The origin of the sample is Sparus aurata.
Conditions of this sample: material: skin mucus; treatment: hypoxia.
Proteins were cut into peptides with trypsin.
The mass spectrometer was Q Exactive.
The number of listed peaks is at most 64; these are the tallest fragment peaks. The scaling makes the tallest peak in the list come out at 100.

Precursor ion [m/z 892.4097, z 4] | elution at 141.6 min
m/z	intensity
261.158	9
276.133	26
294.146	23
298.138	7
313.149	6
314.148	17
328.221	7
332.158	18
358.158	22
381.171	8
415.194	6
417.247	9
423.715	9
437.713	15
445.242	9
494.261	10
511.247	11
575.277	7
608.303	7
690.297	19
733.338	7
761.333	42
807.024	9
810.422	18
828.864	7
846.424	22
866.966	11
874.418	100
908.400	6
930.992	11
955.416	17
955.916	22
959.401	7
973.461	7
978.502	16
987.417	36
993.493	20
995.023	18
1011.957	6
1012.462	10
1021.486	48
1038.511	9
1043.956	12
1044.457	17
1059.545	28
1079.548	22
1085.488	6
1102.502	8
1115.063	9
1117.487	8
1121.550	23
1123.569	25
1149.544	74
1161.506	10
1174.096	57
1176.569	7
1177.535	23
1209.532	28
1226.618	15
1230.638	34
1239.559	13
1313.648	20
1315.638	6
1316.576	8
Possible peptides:
1. FRC[Carbamidomethyl]PEALFQPSFLGMESC[Carbamidomethyl]GIHETTYNSIM[Oxidation]K (99%)
Modifications: carbamidomethylation on C3, carbamidomethylation on C18 and oxidation on M29
Theoretical neutral mass: 3565.6139 Da
Precursor mass error: -1.2 ppm
Intensity explained: 65%
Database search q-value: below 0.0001
Residues the ladder does not order: F1-E5, P10-S11, G14-E16, S17-I20, T23-Y25, S27-I28, M29-K30
Labelled peaks:
- b7, 874.418
- b9, 1149.544
- b8, 1021.486
- b6, 761.333
- y17(2+), 987.417
- y21(2+), 1209.532
- internal-FQ, 276.133
- y2, 294.146
- a9, 1121.550
- y21-CH4SO(2+), 1177.535
- y17-CH4SO(2+) isotope, 955.916
- a7, 846.424
- a8, 993.493
- b5, 690.297
- internal-PSF, 332.158
- internal-PSF-H2O, 314.148
- y17-CH4SO(2+), 955.416
- y18(2+) isotope, 1044.457
- b7(2+), 437.713
- y10, 1239.559
- y18(2+), 1043.956
- b8(2+), 511.247
- y4, 494.261
- y18-CH4SO(2+) isotope, 1012.462
- internal-LF, 261.158
- internal-PSFL, 445.242
- y19(2+), 1117.487
- b6(2+), 381.171
- y9, 1102.502
- internal-PEA, 298.138
- y14(2+), 828.864
- y8, 973.461
- a6, 733.338
- b9(2+), 575.277
- y5, 608.303
- y19-CH4SO(2+), 1085.488
- y18-CH4SO(2+), 1011.957
- internal-QPS, 313.149